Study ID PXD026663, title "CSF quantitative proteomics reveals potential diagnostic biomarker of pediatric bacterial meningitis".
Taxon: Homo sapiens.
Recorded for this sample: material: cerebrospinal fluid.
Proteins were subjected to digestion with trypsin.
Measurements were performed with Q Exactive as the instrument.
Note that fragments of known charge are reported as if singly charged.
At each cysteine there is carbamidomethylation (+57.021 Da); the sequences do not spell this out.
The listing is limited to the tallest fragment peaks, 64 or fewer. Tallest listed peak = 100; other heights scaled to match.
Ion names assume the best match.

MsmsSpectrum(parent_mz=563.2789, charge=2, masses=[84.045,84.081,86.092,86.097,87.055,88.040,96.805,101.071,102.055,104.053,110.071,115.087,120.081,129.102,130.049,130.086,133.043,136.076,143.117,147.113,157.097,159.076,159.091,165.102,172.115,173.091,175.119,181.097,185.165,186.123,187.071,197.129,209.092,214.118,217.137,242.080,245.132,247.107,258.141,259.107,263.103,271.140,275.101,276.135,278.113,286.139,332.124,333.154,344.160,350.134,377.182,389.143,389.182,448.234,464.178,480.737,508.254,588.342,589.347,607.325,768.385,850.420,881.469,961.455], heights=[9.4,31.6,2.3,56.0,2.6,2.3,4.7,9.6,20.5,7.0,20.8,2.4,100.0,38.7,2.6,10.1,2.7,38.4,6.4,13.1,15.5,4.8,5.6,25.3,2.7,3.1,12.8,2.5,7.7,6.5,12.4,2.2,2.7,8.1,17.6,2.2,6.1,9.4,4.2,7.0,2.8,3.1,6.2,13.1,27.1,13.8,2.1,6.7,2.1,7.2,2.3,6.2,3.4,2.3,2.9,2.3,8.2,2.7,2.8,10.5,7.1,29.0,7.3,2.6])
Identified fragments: imm(Q-NH3) 84.05, imm(Q) 101.07, imm(M) 104.05, imm(F) 120.08, imm(W) 159.09, y1 175.12, b2-NH3 259.11, b2 276.14, b3 333.15, y8-H2O(2+) 480.74, y4 508.25, y5 607.33, y7 850.42, y8-NH3 961.46
ID: FQGWVTMTR [near certain, 98%]
From protein: Immunoglobulin heavy variable 1-2 (IGHV1-2, P23083)
Taxon: Homo sapiens
Precursor neutral mass: 1124.543 Da
Order not fixed by the main ion series: F1-Q2, T6-T8